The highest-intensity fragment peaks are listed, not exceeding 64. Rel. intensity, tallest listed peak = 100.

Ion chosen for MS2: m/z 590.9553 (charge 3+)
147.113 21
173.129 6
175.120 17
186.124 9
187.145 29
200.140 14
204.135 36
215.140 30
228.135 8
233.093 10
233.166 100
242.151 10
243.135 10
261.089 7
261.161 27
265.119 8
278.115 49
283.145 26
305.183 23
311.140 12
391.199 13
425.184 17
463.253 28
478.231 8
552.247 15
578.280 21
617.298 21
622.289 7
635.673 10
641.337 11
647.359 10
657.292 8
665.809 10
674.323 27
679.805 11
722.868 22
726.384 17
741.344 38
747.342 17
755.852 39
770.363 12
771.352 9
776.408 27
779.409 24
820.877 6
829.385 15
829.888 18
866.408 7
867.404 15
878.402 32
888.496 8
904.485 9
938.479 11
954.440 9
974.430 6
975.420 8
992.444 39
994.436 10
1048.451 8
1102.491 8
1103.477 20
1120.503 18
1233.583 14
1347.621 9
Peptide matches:
#1 IFYNLQNHYDGTTGK (99%)
Molecular formula: C80H115N21O25
Theoretical neutral mass: 1769.8373 Da
Precursor error: +3.8 ppm
Bond coverage: 13 of 14
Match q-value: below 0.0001
Species: Zalophus californianus
Residues whose order the peaks leave open: G11-T12
Peak assignments:
233.166  a2
278.115  internal YN
992.444  y9
755.852  y13++
741.344  y7
204.135  y2
878.402  y8
463.253  y5
261.161  b2
674.323  y12++
283.145  internal FY-CO
779.409  b6
305.183  y3
147.113  y1
578.280  y6
617.298  y11++
1103.477  y10-NH3
829.888  y14++ 13C
1120.503  y10
747.342  y13-NH3++
425.184  internal FYN
829.385  y14++
552.247  y10-NH3++
200.140  internal NL-CO
1233.583  y11
391.199  internal YNL
311.140  internal FY
242.151  internal LQ
665.809  y12-NH3++
1347.621  y12
186.124  y2-H2O
1102.491  y10-H2O
975.420  y9-NH3
228.135  internal NL
820.877  y14-NH3++
974.430  y9-H2O

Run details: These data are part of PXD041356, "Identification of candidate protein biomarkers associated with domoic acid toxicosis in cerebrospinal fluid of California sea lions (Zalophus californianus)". Organism(s): Zalophus californianus. Proteomics of cerebrospinal fluid from stranded California sea lions to find candidate biomarkers of domoic acid toxicosis. Animals were grouped as acute toxicosis (n=8), chronic toxicosis (n=19) or no toxicosis (n=13), with 40 post-mortem CSF samples analysed label-free. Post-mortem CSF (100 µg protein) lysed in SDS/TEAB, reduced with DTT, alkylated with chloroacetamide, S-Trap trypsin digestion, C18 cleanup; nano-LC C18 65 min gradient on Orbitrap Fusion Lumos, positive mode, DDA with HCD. Experimental condition: material: cerebrospinal fluid; setting: stranded animals in rehabilitation, collected post-mortem. Proteolytic enzyme: trypsin. Data acquired on Orbitrap Fusion Lumos.